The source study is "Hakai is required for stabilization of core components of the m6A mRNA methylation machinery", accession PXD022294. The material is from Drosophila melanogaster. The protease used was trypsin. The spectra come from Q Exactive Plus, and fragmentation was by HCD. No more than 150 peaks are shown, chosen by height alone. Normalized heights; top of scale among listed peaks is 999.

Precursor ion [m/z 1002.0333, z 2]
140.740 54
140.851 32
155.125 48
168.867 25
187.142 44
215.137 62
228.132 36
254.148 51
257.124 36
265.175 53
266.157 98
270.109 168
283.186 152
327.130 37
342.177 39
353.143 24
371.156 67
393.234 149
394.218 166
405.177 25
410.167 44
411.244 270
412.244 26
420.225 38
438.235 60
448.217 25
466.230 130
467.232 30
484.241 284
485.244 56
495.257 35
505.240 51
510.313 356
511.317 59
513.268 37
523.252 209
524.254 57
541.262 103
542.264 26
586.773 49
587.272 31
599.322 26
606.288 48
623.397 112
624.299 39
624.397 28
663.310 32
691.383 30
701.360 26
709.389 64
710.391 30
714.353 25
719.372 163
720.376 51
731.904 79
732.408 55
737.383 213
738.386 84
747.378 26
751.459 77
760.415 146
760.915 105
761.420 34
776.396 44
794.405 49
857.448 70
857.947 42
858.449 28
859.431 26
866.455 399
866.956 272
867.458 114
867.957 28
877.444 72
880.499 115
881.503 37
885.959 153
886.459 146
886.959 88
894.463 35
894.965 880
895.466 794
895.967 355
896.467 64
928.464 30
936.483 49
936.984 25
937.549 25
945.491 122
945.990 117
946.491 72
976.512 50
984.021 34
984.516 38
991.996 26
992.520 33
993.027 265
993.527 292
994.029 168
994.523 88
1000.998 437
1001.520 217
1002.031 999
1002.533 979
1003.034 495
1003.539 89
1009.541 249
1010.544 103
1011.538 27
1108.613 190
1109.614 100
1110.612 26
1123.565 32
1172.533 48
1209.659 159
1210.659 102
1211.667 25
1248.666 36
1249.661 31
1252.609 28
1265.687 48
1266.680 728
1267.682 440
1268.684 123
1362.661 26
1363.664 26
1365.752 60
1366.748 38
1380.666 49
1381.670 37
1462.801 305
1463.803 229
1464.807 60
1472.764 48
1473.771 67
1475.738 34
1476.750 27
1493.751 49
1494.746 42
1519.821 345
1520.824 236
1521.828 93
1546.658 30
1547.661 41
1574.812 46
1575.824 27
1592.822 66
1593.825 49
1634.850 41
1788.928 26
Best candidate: LTGPDGPVGTVEEQIVQQK(+8)
Estimated probability: 99%
Formula: C80[13C]6H143N21[15N]2O31; Precursor mass error: +2.9 ppm; Bond coverage: 18 of 18; Order not shown by the fragments: none
Ion assignments: y(1) at 155.125, a(2) at 187.142, b(2) at 215.137, int(VQ) at 228.132, b(3)-H2O at 254.148, int(QQ) at 257.124, y(2)-H2O at 265.175, y(2)-NH3 at 266.157, int(GPD) at 270.109, y(2) at 283.186, int(GPDG) at 327.130, int(TGPD) at 371.156, y(3)-H2O at 393.234, y(3)-NH3 at 394.218, y(3) at 411.244, y(3) isotope at 412.244, b(5)-H2O at 466.230, b(5)-H2O isotope at 467.232, b(5) at 484.241, b(5) isotope at 485.244, y(4) at 510.313, y(4) isotope at 511.317, a(6) at 513.268, b(6)-H2O at 523.252, b(6)-H2O isotope at 524.254, b(6) at 541.262, b(6) isotope at 542.264, y(5) at 623.397, y(5) isotope at 624.397, a(8) at 709.389, a(8) isotope at 710.391, b(8)-H2O at 719.372, b(8)-H2O isotope at 720.376, y(13)++ at 731.904, y(13)++ isotope at 732.408, b(8) at 737.383, b(8) isotope at 738.386, y(6) at 751.459, y(14)++ at 760.415, y(14)++ isotope at 760.915, y(14)++ 2nd isotope at 761.420, b(9)-H2O at 776.396, b(9) at 794.405, y(16)-H2O++ at 857.448, y(16)-H2O++ isotope at 857.947, y(16)-H2O++ 2nd isotope at 858.449, y(16)++ at 866.455, y(16)++ isotope at 866.956, y(16)++ 2nd isotope at 867.458, y(16)++ 3rd isotope at 867.957, b(10)-H2O at 877.444, y(7) at 880.499, y(7) isotope at 881.503, y(17)-H2O++ at 885.959, y(17)-H2O++ isotope at 886.459, y(17)-H2O++ 2nd isotope at 886.959, y(17)++ at 894.965, y(17)++ isotope at 895.466, y(17)++ 2nd isotope at 895.967, y(17)++ 3rd isotope at 896.467, y(18)-H2O++ at 936.483, y(18)-H2O++ isotope at 936.984, y(18)++ at 945.491, y(18)++ isotope at 945.990, y(18)++ 2nd isotope at 946.491, b(11)-H2O at 976.512, y(8)-NH3 at 992.520, parent-H2O++ at 993.027, parent-H2O++ isotope at 993.527, parent-H2O++ 2nd isotope at 994.029, parent-H2O++ 3rd isotope at 994.523, parent++ at 1002.031, parent++ isotope at 1002.533, parent++ 2nd isotope at 1003.034, parent++ 3rd isotope at 1003.539, y(8) at 1009.541, y(8) isotope at 1010.544, y(9) at 1108.613, y(9) isotope at 1109.614, y(9) 2nd isotope at 1110.612, b(12) at 1123.565, y(10) at 1209.659, y(10) isotope at 1210.659, y(10) 2nd isotope at 1211.667, y(11)-H2O at 1248.666, y(11)-H2O isotope at 1249.661, b(13) at 1252.609, y(11) at 1266.680, y(11) isotope at 1267.682, y(11) 2nd isotope at 1268.684, b(14)-H2O at 1362.661, b(14)-H2O isotope at 1363.664, y(12) at 1365.752, y(12) isotope at 1366.748, b(14) at 1380.666, b(14) isotope at 1381.670, y(13) at 1462.801, y(13) isotope at 1463.803, y(13) 2nd isotope at 1464.807, b(15)-H2O at 1475.738, b(15)-H2O isotope at 1476.750, b(15) at 1493.751, b(15) isotope at 1494.746, y(14) at 1519.821, y(14) isotope at 1520.824, y(14) 2nd isotope at 1521.828, b(16)-H2O at 1574.812, b(16)-H2O isotope at 1575.824, b(16) at 1592.822, b(16) isotope at 1593.825, y(15) at 1634.850, y(17) at 1788.928